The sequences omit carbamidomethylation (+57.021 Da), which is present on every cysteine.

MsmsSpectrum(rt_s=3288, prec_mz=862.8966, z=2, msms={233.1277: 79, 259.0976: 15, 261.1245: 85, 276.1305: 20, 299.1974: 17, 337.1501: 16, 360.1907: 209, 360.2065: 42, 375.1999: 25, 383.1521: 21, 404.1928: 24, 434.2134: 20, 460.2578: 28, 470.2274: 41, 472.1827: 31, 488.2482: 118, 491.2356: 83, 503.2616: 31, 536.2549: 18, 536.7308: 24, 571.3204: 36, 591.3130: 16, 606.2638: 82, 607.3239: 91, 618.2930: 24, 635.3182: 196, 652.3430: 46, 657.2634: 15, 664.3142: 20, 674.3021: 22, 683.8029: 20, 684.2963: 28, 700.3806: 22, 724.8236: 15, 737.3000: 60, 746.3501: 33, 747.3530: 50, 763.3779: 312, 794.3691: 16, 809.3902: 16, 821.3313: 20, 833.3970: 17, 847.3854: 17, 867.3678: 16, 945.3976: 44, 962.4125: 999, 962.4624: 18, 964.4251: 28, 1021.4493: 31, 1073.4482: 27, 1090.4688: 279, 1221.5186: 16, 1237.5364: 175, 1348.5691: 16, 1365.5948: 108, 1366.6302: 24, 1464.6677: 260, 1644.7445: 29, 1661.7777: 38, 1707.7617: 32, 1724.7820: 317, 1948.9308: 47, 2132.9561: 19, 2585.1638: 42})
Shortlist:
* M(ox)IVQFQPQMDGCVR (99%)
Elemental formula: C72H117N21O22S3; Precursor mass error: -3.3 ppm; Share of listed intensity explained: 81%; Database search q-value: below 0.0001; Source protein: Sex hormone-binding globulin (shbg, A0A8C9ZC22); Location: 181-194; Precursor neutral mass: 1723.779 Da; Order not shown by the fragments: M1-I2, P7-Q8, C12-R14
Assignments:
434.21  y3
491.24  y4
606.26  y5
737.30  y6
962.41  y8
1090.47  y9
1237.54  y10
1365.59  y11
1464.67  y12
261.12  b2
360.19  b3
488.25  b4
635.32  b5
763.38  b6
1073.45  y9-NH3
536.73  y9-H2O(2+)
1348.57  y11-NH3
674.30  y11-H2O(2+)
571.32  b5-CH4SO
618.29  b5-NH3
746.35  b6-NH3
233.13  a2
460.26  a4
607.32  a5
1724.78  p
276.13  int QF
375.20  int VQF
404.19  int QFQ
472.18  int PQMD
503.26  int VQFQ

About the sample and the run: Protein digestion was performed with trypsin. Acquired on timsTOF Pro.